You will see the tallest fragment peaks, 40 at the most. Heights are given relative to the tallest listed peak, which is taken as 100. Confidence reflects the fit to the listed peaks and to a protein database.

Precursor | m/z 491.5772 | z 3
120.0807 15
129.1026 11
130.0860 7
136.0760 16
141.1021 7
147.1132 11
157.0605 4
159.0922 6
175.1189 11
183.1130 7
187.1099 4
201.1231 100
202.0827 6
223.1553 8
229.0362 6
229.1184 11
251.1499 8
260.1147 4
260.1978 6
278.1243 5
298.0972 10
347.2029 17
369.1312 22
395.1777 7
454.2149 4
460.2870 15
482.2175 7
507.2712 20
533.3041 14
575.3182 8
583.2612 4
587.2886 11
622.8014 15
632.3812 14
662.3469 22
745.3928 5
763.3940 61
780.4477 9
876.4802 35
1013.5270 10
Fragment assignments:
| m/z | ion |
|---|---|
| 175.1189 | y1 |
| 201.1231 | a2 |
| 223.1553 | int HI-28 |
| 229.1184 | b2 |
| 251.1499 | int HI |
| 298.0972 | int C[Carbamidomethyl]H |
| 347.2029 | y3 |
| 369.1312 | int AC[Carbamidomethyl]H |
| 460.2870 | y4 |
| 482.2175 | int LAC[Carbamidomethyl]H |
| 507.2712 | y9^2+ |
| 575.3182 | y5 |
| 587.2886 | y10^2+ |
| 622.8014 | y11^2+ |
| 662.3469 | y6 |
| 763.3940 | y7 |
| 876.4802 | y8 |
| 1013.5270 | y9 |
ID: DLAC[Carbamidomethyl]HITSDLATR (firm, 99%)
Mods: carbamidomethylation on C4; Matched intensity: 69%; Cleavages seen: 10 of 12; Species: Homo sapiens; Measured neutral mass: 1471.710 Da

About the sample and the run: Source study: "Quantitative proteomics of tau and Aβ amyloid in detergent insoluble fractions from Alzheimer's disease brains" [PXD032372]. Organism(s): Homo sapiens. Conditions of this sample: material: frontal cortex; clinical group: Alzheimer's disease. Digestion protease: trypsin. Which instrument and fragmentation? Orbitrap Eclipse and HCD.